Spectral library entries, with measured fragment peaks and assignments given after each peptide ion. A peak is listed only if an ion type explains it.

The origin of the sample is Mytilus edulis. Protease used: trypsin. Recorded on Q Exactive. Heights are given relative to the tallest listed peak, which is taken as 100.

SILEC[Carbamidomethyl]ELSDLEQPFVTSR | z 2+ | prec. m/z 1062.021
m/z 173.128 I 21.55 [a2]; m/z 175.118 I 8.33 [y1]; m/z 201.122 I 23.74 [b2]; m/z 243.133 I 14.37 [int LE]; m/z 245.126 I 7.08 [y2-17];
m/z 262.150 I 10.31 [y2]; m/z 272.069 I 8.37 [int EC[Carbamidomethyl]-18]; m/z 290.079 I 18.82 [int EC[Carbamidomethyl]]; m/z 314.206 I 13.67 [b3]; m/z 363.197 I 33.59 [y3];
m/z 401.111 I 8.51 [int EC[Carbamidomethyl]E-18]; m/z 403.163 I 20.98 [int LEC[Carbamidomethyl]]; m/z 419.122 I 6.79 [int EC[Carbamidomethyl]E]; m/z 425.239 I 5.82 [b4-18]; m/z 443.248 I 8.78 [b4];
m/z 462.266 I 10.01 [y4]; m/z 532.205 I 8.40 [int LEC[Carbamidomethyl]E]; m/z 689.361 I 6.63 [y6-17]; m/z 706.385 I 100.00 [y6]; m/z 714.307 I 7.43 [b6-18];
m/z 732.319 I 6.93 [b6]; m/z 817.419 I 9.50 [y7-17]; m/z 834.443 I 38.70 [y7]; m/z 963.484 I 35.08 [y8]; m/z 1076.570 I 36.40 [y9];
m/z 1191.595 I 33.03 [y10]; m/z 1261.611 I 7.03 [y11-17]; m/z 1278.627 I 74.12 [y11]; m/z 1391.710 I 33.52 [y12]; m/z 1392.712 I 39.77 [y12 13C];
m/z 1520.753 I 16.09 [y13]; m/z 1521.757 I 23.30 [y13 13C]; m/z 1680.788 I 19.54 [y14]; m/z 1681.784 I 31.96 [y14 13C]; m/z 1809.827 I 9.30 [y15];
m/z 1810.823 I 16.52 [y15 13C]
Posterior probability: 0.99

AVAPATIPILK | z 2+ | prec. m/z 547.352
m/z 84.081 I 27.83 [Imm-K-17]; m/z 86.096 I 71.09 [Imm-L/I]; m/z 129.102 I 53.76 [y1-18]; m/z 130.086 I 12.62 [y1-17]; m/z 141.102 I 39.92 [int AP-28];
m/z 143.117 I 87.26 [a2]; m/z 147.112 I 28.15 [y1]; m/z 169.096 I 34.28 [int AP]; m/z 171.112 I 99.66 [b2]; m/z 183.148 I 9.77 [int IP-28];
m/z 211.143 I 18.26 [int IP]; m/z 242.150 I 11.52 [b3]; m/z 252.133 I 16.38 [int PAT-18]; m/z 260.196 I 30.49 [y2]; m/z 270.143 I 17.75 [int PAT];
m/z 324.226 I 16.85 [int IPI]; m/z 383.227 I 10.73 [int PATI]; m/z 417.774 I 17.77 [y8-18^2]; m/z 426.779 I 62.70 [y8^2]; m/z 470.331 I 100.00 [y4];
m/z 583.414 I 11.46 [y5]; m/z 684.462 I 39.82 [y6]; m/z 755.499 I 55.18 [y7]; m/z 852.551 I 39.26 [y8]; m/z 923.589 I 10.04 [y9]
Posterior probability: 0.99

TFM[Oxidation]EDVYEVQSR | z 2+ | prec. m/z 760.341
m/z 120.080 I 58.15 [Imm-F]; m/z 136.075 I 71.58 [Imm-Y]; m/z 175.118 I 51.17 [y1]; m/z 221.128 I 64.01 [a2]; m/z 249.123 I 24.18 [b2];
m/z 262.149 I 8.24 [y2]; m/z 277.084 I 13.96 [int M[Oxidation]E]; m/z 373.176 I 8.29 [y3-17]; m/z 390.206 I 22.52 [y3]; m/z 392.111 I 13.10 [int M[Oxidation]ED];
m/z 489.276 I 12.46 [y4]; m/z 618.316 I 34.86 [y5]; m/z 781.378 I 100.00 [y6]; m/z 880.445 I 36.89 [y7]; m/z 995.477 I 72.17 [y8];
m/z 1106.502 I 9.01 [y9-18]; m/z 1124.525 I 73.19 [y9]
Posterior probability: 0.99

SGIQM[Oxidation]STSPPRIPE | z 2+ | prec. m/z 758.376
m/z 242.148 I 11.46 [int IQ]; m/z 245.113 I 39.89 [y2]; m/z 258.144 I 15.58 [b3]; m/z 386.202 I 10.58 [b4]; m/z 611.355 I 14.39 [y5];
m/z 620.800 I 14.40 [y11-18^2]; m/z 708.402 I 100.00 [y6]; m/z 795.433 I 47.46 [y7]; m/z 896.488 I 24.63 [y8]; m/z 983.512 I 62.50 [y9];
m/z 1066.546 I 35.55 [y10-64]; m/z 1130.552 I 22.14 [y10]
Posterior probability: 0.99

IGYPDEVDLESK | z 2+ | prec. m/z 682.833
m/z 129.102 I 9.73 [y1-18]; m/z 130.086 I 4.17 [y1-17]; m/z 136.075 I 100.00 [Imm-Y]; m/z 147.112 I 6.69 [y1]; m/z 171.113 I 5.10 [b2];
m/z 213.086 I 8.44 [int PD]; m/z 234.144 I 9.41 [y2]; m/z 342.129 I 8.82 [int PDE]; m/z 441.197 I 5.27 [int PDEV]; m/z 476.270 I 7.06 [y4];
m/z 516.247 I 17.76 [y9^2]; m/z 556.222 I 7.90 [int PDEVD]; m/z 591.298 I 7.01 [y5]; m/z 669.307 I 2.97 [int PDEVDL]; m/z 690.368 I 4.83 [y6];
m/z 819.409 I 8.12 [y7]; m/z 934.433 I 11.90 [y8]; m/z 1031.485 I 28.32 [y9]; m/z 1251.568 I 4.45 [y11]
Posterior probability: 0.99

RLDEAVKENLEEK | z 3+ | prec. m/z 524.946
m/z 129.102 I 100.00 [y1-18]; m/z 130.086 I 28.22 [y1-17]; m/z 147.112 I 42.26 [y1]; m/z 258.144 I 24.88 [y2-18]; m/z 276.155 I 15.19 [y2];
m/z 385.217 I 18.10 [b3]; m/z 514.260 I 48.73 [b4]; m/z 557.301 I 13.15 [a5]; m/z 585.299 I 60.99 [b5]; m/z 632.322 I 11.86 [y5];
m/z 656.370 I 43.21 [a6]; m/z 684.364 I 57.96 [b6]; m/z 743.351 I 14.17 [y6-18]; m/z 761.365 I 26.76 [y6]; m/z 889.458 I 16.30 [y7]
Posterior probability: 0.99